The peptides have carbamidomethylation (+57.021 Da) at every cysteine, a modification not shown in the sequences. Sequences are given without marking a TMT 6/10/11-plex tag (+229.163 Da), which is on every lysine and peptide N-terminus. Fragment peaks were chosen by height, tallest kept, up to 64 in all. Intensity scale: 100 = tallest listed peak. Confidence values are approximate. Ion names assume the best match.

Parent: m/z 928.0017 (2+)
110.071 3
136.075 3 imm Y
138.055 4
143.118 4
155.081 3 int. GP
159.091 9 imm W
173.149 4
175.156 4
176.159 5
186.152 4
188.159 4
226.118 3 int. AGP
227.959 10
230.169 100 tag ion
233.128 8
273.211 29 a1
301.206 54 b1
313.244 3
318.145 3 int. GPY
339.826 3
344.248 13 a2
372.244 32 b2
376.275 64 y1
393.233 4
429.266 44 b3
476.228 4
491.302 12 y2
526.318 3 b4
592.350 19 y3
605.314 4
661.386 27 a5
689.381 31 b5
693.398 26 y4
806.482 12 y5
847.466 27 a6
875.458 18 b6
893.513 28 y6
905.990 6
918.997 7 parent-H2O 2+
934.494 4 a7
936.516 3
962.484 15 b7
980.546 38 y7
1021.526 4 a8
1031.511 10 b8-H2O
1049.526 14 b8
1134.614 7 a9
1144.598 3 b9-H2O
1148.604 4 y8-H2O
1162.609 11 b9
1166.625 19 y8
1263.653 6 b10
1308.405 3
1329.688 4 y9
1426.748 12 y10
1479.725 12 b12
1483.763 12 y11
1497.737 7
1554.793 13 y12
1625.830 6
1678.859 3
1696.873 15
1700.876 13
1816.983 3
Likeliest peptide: AAGPYWSSLTTDK
Certainty: high
Mods: only the fixed ones | Formula: C79[13C]8H133N17[15N]2O25 | Theoretical neutral mass: 1853.9929 Da | Explained intensity: 86% | From protein: Cytosolic Prostaglandin E synthase (cPges, Q9VH95) | Residues: 87-99 | Order taken from the database: none

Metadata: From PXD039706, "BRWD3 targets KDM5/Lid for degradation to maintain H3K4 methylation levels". Origin (species): Drosophila melanogaster. The sample: material: embryos; time: 18-24 h after egg laying; extract: anti-HA immunoprecipitation; mixed conditions: BRWD3-HA IP and Oregon-R control IP, 3 replicates each. Digest: trypsin. Tandem mass spectra were obtained on Orbitrap Fusion by means of HCD fragmentation.